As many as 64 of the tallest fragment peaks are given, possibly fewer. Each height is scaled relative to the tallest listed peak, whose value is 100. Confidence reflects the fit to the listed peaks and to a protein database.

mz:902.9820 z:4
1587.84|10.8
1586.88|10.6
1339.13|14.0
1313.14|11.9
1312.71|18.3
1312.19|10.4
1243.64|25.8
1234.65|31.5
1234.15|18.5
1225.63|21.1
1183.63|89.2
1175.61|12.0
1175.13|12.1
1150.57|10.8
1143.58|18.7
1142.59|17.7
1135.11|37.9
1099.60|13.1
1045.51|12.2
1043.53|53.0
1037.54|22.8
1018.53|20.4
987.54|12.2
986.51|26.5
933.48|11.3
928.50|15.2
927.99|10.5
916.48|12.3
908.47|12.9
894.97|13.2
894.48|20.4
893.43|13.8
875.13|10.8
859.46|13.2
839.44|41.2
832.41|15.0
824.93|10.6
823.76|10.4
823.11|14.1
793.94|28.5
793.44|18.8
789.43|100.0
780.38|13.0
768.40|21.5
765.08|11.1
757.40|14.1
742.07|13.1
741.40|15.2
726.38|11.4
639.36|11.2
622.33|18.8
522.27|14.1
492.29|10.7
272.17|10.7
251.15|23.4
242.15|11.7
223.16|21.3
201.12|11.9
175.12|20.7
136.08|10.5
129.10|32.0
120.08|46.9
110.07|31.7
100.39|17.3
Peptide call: HIQLFEAFGVTPPVFAHMPLILNQDGSKMSKR (confidence 0.99)
Calculated mass: 3607.8796 Da | Precursor error: +5.3 ppm | Intensity explained: 70% | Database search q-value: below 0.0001 | Protein's organism: Akkermansia muciniphila | Residues whose order the peaks leave open: H1-I2, Q3-L4, P13-A16, P19-L22, N23-Q24, G26-K31
Explained peaks:
mz,ion
110.07,H immonium
120.08,F immonium
175.12,y1
201.12,internal VT
223.16,a2
242.15,internal IQ
251.15,b2
492.29,b4
522.27,b9^2+
622.33,b11^2+
639.36,b5
768.40,b6
789.43,y21^3+
793.44,y7
793.94,y14^2+
823.11,y22^3+
839.44,b7
859.46,y15^2+
875.13,y24^3+
908.47,y8
927.99,y16^2+
928.50,y16^2+ isotope
986.51,b8
1043.53,b9
1135.11,y20^2+
1142.59,b10
1143.58,b10 isotope
1150.57,y10
1175.13,y21-NH3^2+
1183.63,y21^2+
1225.63,b11-H2O
1234.15,y22^2+
1234.65,y22^2+ isotope
1243.64,b11
1312.19,y24^2+
1312.71,y24^2+ isotope
1586.88,y14

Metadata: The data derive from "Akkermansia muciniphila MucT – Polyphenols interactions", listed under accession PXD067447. The sample derives from Akkermansia muciniphila ATCC BAA-835. Recorded for this sample: strain: MucT (ATCC BAA-835); material: cells; medium: basal medium; treatment: vehicle control; time: 12 h. Proteins were proteolysed with trypsin. The measurements used Orbitrap Exploris 480 as the mass spectrometer and HCD for fragmentation.